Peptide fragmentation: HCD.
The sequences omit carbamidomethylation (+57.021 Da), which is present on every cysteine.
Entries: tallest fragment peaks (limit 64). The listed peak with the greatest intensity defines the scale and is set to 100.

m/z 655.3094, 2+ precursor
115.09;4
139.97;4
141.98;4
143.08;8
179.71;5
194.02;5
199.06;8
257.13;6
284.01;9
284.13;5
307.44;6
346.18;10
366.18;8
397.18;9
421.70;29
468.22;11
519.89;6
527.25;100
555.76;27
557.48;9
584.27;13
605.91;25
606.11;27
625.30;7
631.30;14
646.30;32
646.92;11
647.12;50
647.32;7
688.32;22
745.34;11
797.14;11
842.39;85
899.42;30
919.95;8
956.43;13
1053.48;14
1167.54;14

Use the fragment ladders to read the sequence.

Neutral precursor mass: 1308.604 Da, from m/z 655.3094 at charge 2+.

The y-ion series, read from the C-terminus, with a start of 19.018 (water plus a proton):
y(n) 346.18: +327.16 = a stretch of undetermined residues
y(n) 631.30: +285.12 = a stretch of undetermined residues
y(n) 688.32: +57.02 = G
y(n) 745.34: +57.02 = G
y(n) 842.39: +97.05 = P
y(n) 899.42: +57.03 = G
y(n) 956.43: +57.01 = G
y(n) 1053.48: +97.05 = P
y(n) 1167.54: +114.06 = a mass that would fit N, or G + G
MH+ minus the last y ion: 142.07 = a mass that would fit A + A

Take a proton (1.007) as the start and read the b series from the N-terminus:
b2 143.08: +142.07 = a mass that would fit A + A
b(n) 257.13: +114.05 = a mass that would fit N, or G + G
b(n) 468.22: +211.09 = maybe N + P; order not shown

These singly charged ions give only part of the sequence: {142.07}{114.05}PGGPGG{285.12}{327.16}.

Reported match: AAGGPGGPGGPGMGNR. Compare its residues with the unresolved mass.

AA accounts for the 142.07 gap (calc. 142.074).
GG accounts for the 114.05 gap (calc. 114.043).
PGM accounts for the 285.12 gap (calc. 285.115).
GNR accounts for the 327.16 gap (calc. 327.166).
Whole peptide: calculated 1308.599 Da, measured 1308.604.

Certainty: 99%
Fragment annotation: [(346.18, "y3"), (631.30, "y6"), (688.32, "y7"), (745.34, "y8"), (842.39, "y9"), (421.70, "y9²⁺"), (899.42, "y10"), (956.43, "y11"), (1053.48, "y12"), (527.25, "y12²⁺"), (555.76, "y13²⁺"), (1167.54, "y14"), (584.27, "y14²⁺"), (143.08, "b2"), (257.13, "b4"), (468.22, "b7"), (115.09, "a2"), (646.30, "prec-H2O²⁺"), (366.18, "int PGGPG")]